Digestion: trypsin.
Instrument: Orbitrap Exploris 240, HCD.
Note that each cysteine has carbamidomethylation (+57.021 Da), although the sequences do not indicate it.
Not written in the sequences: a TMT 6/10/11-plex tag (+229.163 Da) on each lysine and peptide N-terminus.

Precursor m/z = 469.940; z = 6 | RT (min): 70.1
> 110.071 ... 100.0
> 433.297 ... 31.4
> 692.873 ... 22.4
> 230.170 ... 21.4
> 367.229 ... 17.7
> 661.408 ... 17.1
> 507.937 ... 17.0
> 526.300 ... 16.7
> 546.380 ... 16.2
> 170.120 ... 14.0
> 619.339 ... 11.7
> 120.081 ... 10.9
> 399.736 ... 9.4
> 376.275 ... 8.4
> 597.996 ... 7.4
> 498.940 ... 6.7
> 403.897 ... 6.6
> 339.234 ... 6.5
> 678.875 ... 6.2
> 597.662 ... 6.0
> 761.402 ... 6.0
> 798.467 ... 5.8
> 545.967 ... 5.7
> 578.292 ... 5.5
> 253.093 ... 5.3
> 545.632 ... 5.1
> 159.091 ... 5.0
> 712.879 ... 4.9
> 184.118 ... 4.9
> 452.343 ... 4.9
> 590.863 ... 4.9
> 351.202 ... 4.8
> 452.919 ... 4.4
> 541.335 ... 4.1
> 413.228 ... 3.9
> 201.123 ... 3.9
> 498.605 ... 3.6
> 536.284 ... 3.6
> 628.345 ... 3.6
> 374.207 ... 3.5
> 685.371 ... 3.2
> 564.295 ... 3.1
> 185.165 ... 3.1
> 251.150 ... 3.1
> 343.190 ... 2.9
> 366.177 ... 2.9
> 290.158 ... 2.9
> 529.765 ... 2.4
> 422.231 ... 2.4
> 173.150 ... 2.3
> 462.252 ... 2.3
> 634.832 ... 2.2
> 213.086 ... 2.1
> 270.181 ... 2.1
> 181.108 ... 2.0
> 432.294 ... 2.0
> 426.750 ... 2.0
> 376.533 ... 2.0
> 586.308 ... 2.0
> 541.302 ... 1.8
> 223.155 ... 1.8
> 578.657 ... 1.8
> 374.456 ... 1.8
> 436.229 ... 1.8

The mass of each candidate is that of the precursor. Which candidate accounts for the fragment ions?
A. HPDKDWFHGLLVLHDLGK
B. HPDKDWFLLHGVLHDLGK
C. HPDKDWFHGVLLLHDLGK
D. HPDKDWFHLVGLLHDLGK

(D)

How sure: near certain
Peak identities:
mz,ion
110.07,imm H
433.30,y2
692.87,b7++
230.17,cleaved tag
367.23,b1
661.41,y4
507.94,b8+++
526.30,b5++
546.38,y3
619.34,b6++
120.08,imm F
399.74,y5++
376.28,y1
598.00,b11+++ isotope
339.23,a1
597.66,b11+++
761.40,b8++
798.47,y5
545.97,b9+++ isotope
253.09,int HD
545.63,b9+++
159.09,imm W
184.12,b1++
590.86,y9++
351.20,b5+++
541.34,y8++
413.23,b6+++
685.37,int PDKD
251.15,int HL
366.18,int LHD
290.16,b3++
462.25,b7+++
213.09,int PD
270.18,int LVG
223.16,int HL-CO
578.66,b10+++